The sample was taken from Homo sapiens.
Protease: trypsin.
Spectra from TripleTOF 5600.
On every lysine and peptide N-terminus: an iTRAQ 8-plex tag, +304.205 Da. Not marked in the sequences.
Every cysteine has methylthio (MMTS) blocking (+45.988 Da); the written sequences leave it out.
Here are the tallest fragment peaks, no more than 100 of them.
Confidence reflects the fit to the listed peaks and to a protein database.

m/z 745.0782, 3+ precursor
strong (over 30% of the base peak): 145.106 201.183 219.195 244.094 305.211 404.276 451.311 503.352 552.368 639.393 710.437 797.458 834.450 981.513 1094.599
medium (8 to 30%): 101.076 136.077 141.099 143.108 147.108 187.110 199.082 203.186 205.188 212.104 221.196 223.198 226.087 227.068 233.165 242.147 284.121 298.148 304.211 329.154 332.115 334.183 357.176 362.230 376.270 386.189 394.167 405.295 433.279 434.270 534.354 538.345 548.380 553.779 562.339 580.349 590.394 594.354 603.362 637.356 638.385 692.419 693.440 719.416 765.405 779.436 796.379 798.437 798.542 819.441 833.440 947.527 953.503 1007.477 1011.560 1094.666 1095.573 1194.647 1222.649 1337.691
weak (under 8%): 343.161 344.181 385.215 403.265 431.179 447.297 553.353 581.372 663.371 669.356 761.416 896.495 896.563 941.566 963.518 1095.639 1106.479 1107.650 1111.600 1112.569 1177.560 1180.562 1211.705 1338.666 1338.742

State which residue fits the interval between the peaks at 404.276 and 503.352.
The spacing comes out at 99.076. That corresponds to valine (V), residue mass 99.068.

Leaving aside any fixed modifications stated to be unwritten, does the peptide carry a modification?
No, there is none to report.

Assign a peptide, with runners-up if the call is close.
VVSEDFLQDVSASTK (prob. 99%)

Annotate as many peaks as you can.
242.147 internal-LQ, 305.211 whole tag, 343.161 internal-QDV, 357.176 internal-LQD, 404.276 b1, 451.311 y1, 503.352 b2, 534.354 y2-18, 552.368 y2, 639.393 y3, 692.419 y4-18, 710.437 y4, 719.416 b4, 797.458 y5, 834.450 b5, 963.518 b6-18, 981.513 b6, 1011.560 y7, 1094.599 b7, 1222.649 b8, 1337.691 b9

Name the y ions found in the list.
y1, y2, y3, y4, y5 and y7.

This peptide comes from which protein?
Poly [ADP-ribose] polymerase 1 (PARP1, P09874), residues 453 to 467.

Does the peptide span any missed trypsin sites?
No missed sites.

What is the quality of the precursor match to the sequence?
The mass error is +1.3 ppm, as the calculated m/z is 745.0772.